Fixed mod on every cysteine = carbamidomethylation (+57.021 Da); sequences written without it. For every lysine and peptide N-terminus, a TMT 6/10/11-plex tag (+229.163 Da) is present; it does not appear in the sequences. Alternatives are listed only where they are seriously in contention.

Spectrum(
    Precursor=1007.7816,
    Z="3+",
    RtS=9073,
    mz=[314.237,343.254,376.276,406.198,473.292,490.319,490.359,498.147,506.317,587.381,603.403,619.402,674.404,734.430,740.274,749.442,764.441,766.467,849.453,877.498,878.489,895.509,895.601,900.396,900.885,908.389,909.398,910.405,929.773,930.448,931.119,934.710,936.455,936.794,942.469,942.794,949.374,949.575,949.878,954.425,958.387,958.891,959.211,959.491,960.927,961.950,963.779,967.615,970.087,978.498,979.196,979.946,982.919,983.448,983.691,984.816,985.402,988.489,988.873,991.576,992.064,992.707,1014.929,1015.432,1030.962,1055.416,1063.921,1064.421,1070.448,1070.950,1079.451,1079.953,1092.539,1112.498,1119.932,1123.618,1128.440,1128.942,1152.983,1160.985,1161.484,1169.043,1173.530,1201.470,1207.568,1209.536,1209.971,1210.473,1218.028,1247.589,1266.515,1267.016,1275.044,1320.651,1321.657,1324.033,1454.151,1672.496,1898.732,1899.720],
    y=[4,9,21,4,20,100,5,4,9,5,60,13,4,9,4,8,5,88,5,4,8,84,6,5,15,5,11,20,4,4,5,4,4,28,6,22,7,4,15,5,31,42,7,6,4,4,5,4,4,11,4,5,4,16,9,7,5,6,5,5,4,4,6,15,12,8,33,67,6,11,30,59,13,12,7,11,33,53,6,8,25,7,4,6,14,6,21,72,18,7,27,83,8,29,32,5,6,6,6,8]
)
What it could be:
1. IYLDDENDLS[Phospho]S[Phospho]DEDIEYINK: 99%
PTMs: phosphorylation on S10 and phosphorylation on S11; Molecular formula: C119[13C]8H197N25[15N]2O53P2; Precursor mass error: -0.2 ppm; Explained intensity: 36%; Source protein: Potassium channel domain-containing protein (PF3D7_1436100, Q8ILA3); Stretches of unproven order: S10-E13, D14-I15
Fragment matches:
ion	m/z
y1	376.28
y2	490.32
y3	603.40
y4	766.47
y5	895.51
y7	1123.62
b1	343.25
b2	506.32
b3	619.40
b4	734.43
b5	849.45
b6	978.50
b7	1092.54
b8	1207.57
b9	1320.65
b13	1898.73
y2-NH3	473.29
y4-NH3	749.44
y5-H2O	877.50
y5-NH3	878.49
y17-H3PO4++	1152.98
y18-H3PO4++	1209.54
internal-IEY	406.20
b9 isotope	1321.66
b13 isotope	1899.72

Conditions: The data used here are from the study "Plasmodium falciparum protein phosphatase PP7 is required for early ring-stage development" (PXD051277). The specimen is from Plasmodium falciparum 3D7. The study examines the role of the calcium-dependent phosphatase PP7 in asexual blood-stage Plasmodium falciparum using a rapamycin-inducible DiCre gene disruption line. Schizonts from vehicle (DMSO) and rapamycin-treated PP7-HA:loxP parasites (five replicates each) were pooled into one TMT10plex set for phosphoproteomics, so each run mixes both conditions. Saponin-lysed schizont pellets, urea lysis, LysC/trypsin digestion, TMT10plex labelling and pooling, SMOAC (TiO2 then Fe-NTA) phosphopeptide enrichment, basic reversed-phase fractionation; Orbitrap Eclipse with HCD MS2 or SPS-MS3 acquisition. Sample conditions: strain: 3D7 DiCre PP7-HA:loxP; material: schizonts (saponin-lysed parasite pellet); medium: RPMI 1640 with Albumax II in human erythrocytes; extract: SMOAC phosphopeptide enrichment, basic reversed-phase fractionation; tmt channels: vehicle (DMSO) vs rapamycin-induced PP7 disruption, 5 each; fraction: fraction 4. Cleavage enzyme: trypsin. Instrument: Orbitrap Eclipse; fragmentation: CID.